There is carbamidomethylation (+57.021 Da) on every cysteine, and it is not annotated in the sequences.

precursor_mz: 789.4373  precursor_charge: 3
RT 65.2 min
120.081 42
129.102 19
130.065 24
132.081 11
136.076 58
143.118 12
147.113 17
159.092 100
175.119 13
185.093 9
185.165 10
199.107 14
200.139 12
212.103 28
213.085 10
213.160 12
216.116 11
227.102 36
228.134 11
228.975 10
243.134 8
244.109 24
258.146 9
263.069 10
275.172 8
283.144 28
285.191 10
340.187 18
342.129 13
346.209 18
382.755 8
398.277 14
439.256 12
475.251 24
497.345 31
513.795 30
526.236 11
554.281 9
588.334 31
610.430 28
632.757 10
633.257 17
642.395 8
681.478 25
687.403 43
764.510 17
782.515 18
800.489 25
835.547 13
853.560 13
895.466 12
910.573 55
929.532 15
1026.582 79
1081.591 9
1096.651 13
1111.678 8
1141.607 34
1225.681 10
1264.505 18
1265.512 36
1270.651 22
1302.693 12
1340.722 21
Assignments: 129.102: y1-H2O; 147.113: y1; 159.092: W immonium; 185.093: int(DP-CO); 185.165: int(IV-CO); 199.107: int(PE-CO); 213.085: int(DP); 213.160: int(IV); 227.102: int(PE); 243.134: int(EI); 244.109: int(GW); 258.146: y2-NH3; 275.172: y2; 285.191: b3; 340.187: int(PEI); 342.129: int(EDP); 346.209: y3; 382.755: b8-H2O^2; 398.277: b4; 439.256: int(PEIV); 475.251: y4; 497.345: b5; 513.795: y9^2; 588.334: y5; 610.430: b6; 687.403: y6; 764.510: b8-H2O; 782.515: b8; 800.489: y7; 835.547: b9-H2O; 910.573: b10; 929.532: y8; 1026.582: y9; 1096.651: b11; 1141.607: y10; 1270.651: y11; 1340.722: b13
Candidate sequences:
  AK[Methyl]AIVLATAGWEDPEIVLEAQK (confidence 0.70)
Measured neutral mass: 2365.290 Da

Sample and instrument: Sample conditions: organism: Metallosphaera javensis; material: whole cells; treatment: none (host monoculture). Digestion protease: trypsin. MS/MS on Orbitrap Exploris 480, fragmentation by HCD.